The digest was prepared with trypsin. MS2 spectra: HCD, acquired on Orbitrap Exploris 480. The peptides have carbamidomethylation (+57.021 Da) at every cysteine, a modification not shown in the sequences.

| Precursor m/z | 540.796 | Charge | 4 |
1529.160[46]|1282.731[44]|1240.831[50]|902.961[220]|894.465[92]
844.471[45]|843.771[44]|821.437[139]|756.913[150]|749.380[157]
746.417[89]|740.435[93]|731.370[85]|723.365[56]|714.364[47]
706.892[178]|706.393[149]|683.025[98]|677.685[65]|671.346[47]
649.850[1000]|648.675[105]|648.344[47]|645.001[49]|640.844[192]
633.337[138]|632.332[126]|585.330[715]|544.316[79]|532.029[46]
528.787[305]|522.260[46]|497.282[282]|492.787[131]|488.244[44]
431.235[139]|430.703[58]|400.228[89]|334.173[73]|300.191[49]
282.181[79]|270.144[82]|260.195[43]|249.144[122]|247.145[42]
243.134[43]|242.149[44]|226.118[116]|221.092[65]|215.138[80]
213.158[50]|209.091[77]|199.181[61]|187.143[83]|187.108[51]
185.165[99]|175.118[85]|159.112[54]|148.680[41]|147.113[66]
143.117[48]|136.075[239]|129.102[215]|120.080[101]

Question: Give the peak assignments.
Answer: 136.075 imm Y, 175.118 y1, 185.165 int VL-CO, 187.143 int TL-CO, 213.158 int VL, 215.138 int TL, 243.134 int LE, 431.235 y4, 528.787 y9 2+, 544.316 y5, 585.330 y10 2+, 640.844 y11-H2O 2+, 649.850 y11 2+, 683.025 y17 3+, 706.393 y12 2+, 706.892 y12 2+ isotope, 731.370 b6-H2O, 740.435 y7, 749.380 b6, 756.913 y13 2+, 821.437 y14 2+, 894.465 y15-NH3 2+, 902.961 y15 2+

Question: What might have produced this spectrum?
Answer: LNKYETLELCRPVLAQGR
Probability: 99%